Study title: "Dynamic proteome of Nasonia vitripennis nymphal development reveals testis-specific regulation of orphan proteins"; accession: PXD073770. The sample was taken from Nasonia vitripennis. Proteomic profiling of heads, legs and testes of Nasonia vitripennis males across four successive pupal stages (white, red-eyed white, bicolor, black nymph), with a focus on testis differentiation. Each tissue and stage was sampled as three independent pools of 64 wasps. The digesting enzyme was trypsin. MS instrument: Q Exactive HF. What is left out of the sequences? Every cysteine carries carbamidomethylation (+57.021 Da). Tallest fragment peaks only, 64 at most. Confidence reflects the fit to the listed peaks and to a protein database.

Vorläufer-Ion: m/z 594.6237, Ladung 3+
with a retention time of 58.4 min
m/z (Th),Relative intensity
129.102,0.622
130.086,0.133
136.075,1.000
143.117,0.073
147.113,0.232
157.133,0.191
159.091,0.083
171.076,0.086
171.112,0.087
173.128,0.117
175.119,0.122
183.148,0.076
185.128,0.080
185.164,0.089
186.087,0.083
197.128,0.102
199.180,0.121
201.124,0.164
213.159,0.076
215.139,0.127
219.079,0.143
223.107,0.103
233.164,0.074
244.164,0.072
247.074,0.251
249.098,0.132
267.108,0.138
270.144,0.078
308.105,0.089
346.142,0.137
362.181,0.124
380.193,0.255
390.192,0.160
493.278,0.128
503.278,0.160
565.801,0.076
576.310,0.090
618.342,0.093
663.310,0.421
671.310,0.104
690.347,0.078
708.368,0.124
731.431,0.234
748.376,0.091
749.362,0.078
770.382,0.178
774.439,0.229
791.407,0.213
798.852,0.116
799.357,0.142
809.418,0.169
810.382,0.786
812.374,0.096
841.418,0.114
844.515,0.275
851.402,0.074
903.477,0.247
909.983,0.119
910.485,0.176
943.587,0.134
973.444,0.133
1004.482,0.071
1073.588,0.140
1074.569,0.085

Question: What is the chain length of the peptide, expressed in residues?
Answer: It contains 14 residues.

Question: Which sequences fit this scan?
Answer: EHLITNTYFCLNEK (prob. 0.99)

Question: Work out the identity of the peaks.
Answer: 147.113 [y1 +K] | 390.192 [y3 +NE] | 503.278 [y4 +L] | 663.310 [y5 +C] | 810.382 [y6 +F] | 973.444 [y7 +Y] | 267.108 [b2 +EH] | 380.193 [b3 +L] | 493.278 [b4 +I] | 708.368 [b6 +TN] | 809.418 [b7 +T] | 129.102 [y1-H2O] | 130.086 [y1-NH3] | 749.362 [y12-H2O 2+] | 249.098 [b2-H2O] | 362.181 [b3-H2O] | 576.310 [b5-H2O] | 690.347 [b6-H2O] | 791.407 [b7-H2O] | 197.128 [internal-IT-H2O] | 215.139 [internal-IT] | 308.105 [internal-FC] | 136.075 [immonium Y]

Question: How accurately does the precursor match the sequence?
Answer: +2.2 ppm, based on a calculated m/z of 594.6224.

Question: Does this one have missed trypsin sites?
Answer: Count: 0.